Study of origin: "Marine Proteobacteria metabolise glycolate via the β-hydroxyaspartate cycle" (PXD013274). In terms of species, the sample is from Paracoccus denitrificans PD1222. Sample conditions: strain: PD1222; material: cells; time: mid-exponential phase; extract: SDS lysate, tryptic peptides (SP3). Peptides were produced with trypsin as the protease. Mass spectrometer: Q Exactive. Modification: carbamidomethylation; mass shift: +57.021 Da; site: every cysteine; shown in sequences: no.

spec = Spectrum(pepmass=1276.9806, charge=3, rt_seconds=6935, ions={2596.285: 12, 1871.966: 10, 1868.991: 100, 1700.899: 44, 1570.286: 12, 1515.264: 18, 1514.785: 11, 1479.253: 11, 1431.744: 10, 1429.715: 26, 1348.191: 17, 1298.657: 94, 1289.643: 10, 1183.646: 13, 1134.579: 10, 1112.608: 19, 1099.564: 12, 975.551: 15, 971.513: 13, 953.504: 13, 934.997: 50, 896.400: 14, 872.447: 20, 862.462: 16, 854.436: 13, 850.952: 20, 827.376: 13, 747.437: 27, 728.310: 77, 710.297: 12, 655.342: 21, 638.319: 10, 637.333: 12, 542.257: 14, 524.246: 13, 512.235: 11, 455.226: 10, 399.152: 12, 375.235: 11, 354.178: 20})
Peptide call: NGSITSIQAVYVPADDLTDPAPATTFAHLDATTVLSR (confidence 90%)
Calculated mass: 3827.9218 Da | Precursor error: -0.5 ppm | Intensity explained: 79% | Protein match: ATP synthase subunit beta (atpD, A1B8P0) | Species: Paracoccus denitrificans | Measured neutral mass: 3827.920 Da | Stretches of unproven order: N1-Q8, P13-D16, L17-D19, P20-A21, P22-T24, T25-F26, A31-V34, L35-R37
Assigned peaks:
* 1868.99 = y18
* 1298.66 = y25^2
* 935.00 = y18^2
* 1700.90 = y16
* 747.44 = y7
* 1429.72 = y27^2
* 655.34 = b7-18
* 872.45 = b9
* 354.18 = b4-18
* 850.95 = y16^2
* 1112.61 = y10
* 1348.19 = y26^2
* 862.46 = y8
* 975.55 = y9
* 542.26 = b6-18
* 1183.65 = y11
* 854.44 = b9-18
* 953.50 = b10-18
* 971.51 = b10
* 399.15 = PADD internal
* 2596.29 = y25
* 1570.29 = y30-17^2
* 1099.56 = y21^2
* 1514.79 = y29^2
* 512.24 = PADDL internal
* 375.24 = y3
* 1479.25 = y28^2
* 455.23 = b5-18
* 1431.74 = y13
* 1134.58 = b11
* 1289.64 = y25-18^2